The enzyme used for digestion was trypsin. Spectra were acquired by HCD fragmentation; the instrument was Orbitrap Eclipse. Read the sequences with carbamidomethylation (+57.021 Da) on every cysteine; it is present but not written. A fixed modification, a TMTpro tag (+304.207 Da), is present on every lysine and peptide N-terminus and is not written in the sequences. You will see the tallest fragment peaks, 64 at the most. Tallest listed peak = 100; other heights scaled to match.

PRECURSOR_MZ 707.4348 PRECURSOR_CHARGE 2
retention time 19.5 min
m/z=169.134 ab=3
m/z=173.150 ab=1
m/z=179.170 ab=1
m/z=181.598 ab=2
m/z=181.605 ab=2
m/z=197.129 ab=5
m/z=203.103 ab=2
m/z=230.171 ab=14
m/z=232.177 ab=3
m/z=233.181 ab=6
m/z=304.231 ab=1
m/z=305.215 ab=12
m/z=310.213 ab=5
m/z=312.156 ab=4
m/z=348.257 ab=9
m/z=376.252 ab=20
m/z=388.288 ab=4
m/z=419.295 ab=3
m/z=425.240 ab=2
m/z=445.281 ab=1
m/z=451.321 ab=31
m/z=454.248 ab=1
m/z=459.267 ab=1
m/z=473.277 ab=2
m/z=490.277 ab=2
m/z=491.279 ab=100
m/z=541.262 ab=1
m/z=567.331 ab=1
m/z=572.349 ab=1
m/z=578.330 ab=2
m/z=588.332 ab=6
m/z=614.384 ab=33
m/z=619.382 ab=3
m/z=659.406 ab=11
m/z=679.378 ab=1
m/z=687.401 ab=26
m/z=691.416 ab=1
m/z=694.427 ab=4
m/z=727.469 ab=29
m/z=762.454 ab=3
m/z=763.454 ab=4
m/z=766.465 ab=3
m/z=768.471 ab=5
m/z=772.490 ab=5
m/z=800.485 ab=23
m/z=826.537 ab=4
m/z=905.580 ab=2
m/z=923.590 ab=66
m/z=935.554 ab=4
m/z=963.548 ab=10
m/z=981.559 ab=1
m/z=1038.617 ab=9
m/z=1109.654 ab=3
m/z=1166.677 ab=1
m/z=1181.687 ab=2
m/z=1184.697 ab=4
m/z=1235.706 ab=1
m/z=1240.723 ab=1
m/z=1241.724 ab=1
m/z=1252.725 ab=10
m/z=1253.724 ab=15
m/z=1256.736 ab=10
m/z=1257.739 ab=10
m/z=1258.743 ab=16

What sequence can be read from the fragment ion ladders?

The 2+ precursor ion, m/z 707.4348, has neutral mass 1412.855 Da.

y series, reading in from the C-terminus, initial value water plus a proton (19.018):
y1 451.321: +432.303 = K(+304.21)
y2 614.384: +163.063 = Y
y3 727.469: +113.085 = L/I
y4 826.537: +99.068 = V
y5 923.590: +97.053 = P
y6 1038.617: +115.027 = D
MH+ exceeds the last y ion by 375.25, corresponding to A with the terminal +304.21

For the b series, read from the N-terminus and start from a proton (1.007):
b1 376.252: +375.245 = A with the terminal +304.21
b2 491.279: +115.027 = D
b3 588.332: +97.053 = P
b4 687.401: +99.069 = V
b5 800.485: +113.084 = L/I
b6 963.548: +163.063 = Y
Subtract the last b ion from the whole peptide (MH+, less water): 432.30 = K(+304.21)

The spectrum matches ADPVLYK, whose calculated mass is 1412.852 Da. The masses do not tell L from I, so that choice is not read from the ladders.

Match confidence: almost certain
Identified fragments: {"y1": 451.321, "y2": 614.384, "y3": 727.469, "y4": 826.537, "y5": 923.590, "y6": 1038.617, "b1": 376.252, "b2": 491.279, "b3": 588.332, "b4": 687.401, "b5": 800.485, "b6": 963.548, "a1": 348.257, "a4": 659.406, "a5": 772.490, "a6": 935.554, "int PV-CO": 169.134, "int PV": 197.129, "int PVL": 310.213, "int DPV": 312.156, "int DPVL": 425.240, "int PVLY": 473.277, "intact tag": 305.215}